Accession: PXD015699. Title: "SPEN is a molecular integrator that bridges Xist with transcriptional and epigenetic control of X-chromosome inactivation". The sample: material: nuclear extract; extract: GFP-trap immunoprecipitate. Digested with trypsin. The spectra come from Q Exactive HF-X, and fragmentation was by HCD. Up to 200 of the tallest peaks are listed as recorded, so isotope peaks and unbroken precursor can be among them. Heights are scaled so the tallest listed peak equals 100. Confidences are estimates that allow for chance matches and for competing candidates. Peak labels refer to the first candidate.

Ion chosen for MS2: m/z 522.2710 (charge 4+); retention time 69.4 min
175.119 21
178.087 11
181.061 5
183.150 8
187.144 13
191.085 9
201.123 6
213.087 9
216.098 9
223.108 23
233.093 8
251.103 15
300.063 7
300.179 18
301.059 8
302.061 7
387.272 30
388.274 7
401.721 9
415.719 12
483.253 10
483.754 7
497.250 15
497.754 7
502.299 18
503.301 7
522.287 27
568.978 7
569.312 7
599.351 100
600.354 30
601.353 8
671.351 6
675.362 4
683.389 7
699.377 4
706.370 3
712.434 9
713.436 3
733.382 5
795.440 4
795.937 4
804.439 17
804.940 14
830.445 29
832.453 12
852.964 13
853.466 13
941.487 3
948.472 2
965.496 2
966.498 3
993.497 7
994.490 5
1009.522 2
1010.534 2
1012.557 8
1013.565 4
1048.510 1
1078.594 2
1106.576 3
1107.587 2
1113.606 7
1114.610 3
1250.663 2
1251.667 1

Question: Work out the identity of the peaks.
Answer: y1 +R (175.119) | y3 +IV (387.272) | y4 +D (502.299) | y5 +P (599.351) | y5++ (300.179) | y6 +I (712.434) | y8 +HY (1012.557) | y9 +T (1113.606) | y10 +H (1250.663) | y11++ +F (699.377) | y13++ +PL (804.439) | y14++ +P (852.964) | y14+++ (568.978) | b2 +YS (251.103) | y13-H2O++ (795.440) | b2-H2O (233.093) | a2 (223.108) | internal PD (213.087) | internal PLFHTH (733.382) | y3 isotope (388.274) | y4 isotope (503.301) | y14+++ isotope (569.312) | y5 isotope (600.354) | y5 2nd isotope (601.353) | y6 isotope (713.436) | y13-H2O++ isotope (795.937) | y13++ isotope (804.940) | y14++ isotope (853.466) | y8 isotope (1013.565) | y9 isotope (1114.610) | y10 isotope (1251.667)

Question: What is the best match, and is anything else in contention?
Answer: YSMPPLFHTHYIPDIVR
Estimated confidence: 99%

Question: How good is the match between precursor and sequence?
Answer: The theoretical m/z is 522.2699, which gives an error of +2.1 ppm.

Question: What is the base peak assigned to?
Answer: Ion y5 is the peak at m/z 599.351: the last 5 residues (PDIVR), charge 1+.

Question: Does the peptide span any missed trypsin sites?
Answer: Missed cleavages: none.

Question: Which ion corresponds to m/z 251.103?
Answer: The m/z 251.103 peak is b2, meaning the first 2 residues (YS), charge 1+.